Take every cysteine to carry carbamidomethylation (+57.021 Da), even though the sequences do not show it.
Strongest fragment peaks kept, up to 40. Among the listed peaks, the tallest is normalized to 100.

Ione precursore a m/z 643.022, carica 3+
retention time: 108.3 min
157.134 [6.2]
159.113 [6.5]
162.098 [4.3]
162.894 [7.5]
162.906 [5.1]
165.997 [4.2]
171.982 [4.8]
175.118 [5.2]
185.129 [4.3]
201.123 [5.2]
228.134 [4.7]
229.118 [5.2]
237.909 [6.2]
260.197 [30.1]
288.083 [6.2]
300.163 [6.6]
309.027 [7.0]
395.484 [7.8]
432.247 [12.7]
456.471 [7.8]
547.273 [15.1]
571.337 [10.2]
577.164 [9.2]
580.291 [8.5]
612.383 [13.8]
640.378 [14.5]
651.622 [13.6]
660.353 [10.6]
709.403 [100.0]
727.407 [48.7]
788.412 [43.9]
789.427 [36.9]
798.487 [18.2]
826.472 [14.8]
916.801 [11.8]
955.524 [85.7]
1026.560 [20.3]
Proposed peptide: RAIEGLSVEALGALDGDLK
Conf.: very high, 99%
Runners-up: none
PTMs: none | Molecular formula: C83H143N23O29 | Calculated mass: 1926.0422 Da | Intensity explained: 73%
Explained peaks: 260.20 is y2 | 432.25 is y4 | 547.27 is y5 | 660.35 is y6 | 788.41 is y8 | 640.38 is b6 | 727.41 is b7 | 826.47 is b8 | 955.52 is b9 | 1026.56 is b10 | 709.40 is b7-H2O | 612.38 is a6 | 798.49 is a8 | 157.13 is internal AI-CO | 185.13 is internal AI | 201.12 is internal LS | 229.12 is internal VE | 288.08 is internal DGD

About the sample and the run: Tissue lysis, acetone precipitation, reduction and alkylation, trypsin digestion, ZipTip C18 cleanup; nano-LC on a 50 cm PepMap C18 column with a Q Exactive, data-dependent top-10 HCD, label-free quantification. Conditions of this sample: organism: Carassius carassius. enzyme=trypsin. Note that the instrument was Q Exactive.